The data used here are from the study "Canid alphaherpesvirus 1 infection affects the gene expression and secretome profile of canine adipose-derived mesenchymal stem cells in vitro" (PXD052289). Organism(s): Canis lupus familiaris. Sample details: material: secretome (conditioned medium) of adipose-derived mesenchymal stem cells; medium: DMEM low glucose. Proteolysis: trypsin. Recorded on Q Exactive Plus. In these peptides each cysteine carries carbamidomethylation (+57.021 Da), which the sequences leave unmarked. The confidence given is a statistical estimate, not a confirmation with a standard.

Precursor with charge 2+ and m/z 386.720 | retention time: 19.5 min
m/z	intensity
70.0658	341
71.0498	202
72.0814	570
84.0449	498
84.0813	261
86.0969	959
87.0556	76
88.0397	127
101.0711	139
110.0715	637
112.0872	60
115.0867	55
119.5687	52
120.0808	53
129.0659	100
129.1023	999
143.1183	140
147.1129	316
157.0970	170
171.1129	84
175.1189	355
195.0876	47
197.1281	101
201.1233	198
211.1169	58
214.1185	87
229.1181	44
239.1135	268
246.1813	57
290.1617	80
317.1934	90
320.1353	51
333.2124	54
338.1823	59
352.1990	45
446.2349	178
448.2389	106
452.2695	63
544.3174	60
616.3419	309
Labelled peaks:
175.1189  y1 +R
317.1934  y3 +AA
446.2349  y4 +E
616.3419  y6 +GL
157.0970  b2 +GV
214.1185  b3 +G
129.1023  a2
143.1183  internal-GL-CO
171.1129  internal-GL
72.0814  imm(V)
84.0449  imm(E-H2O)
86.0969  imm(L/I)
112.0872  imm(R-NH3)
Possible identities:
1. GVGLEAAR, probability 0.98
Chemical formula: C32H57N11O11; Explained intensity: 55%; Cleavages seen: 5 of 7; Order not shown by the fragments: G1-V2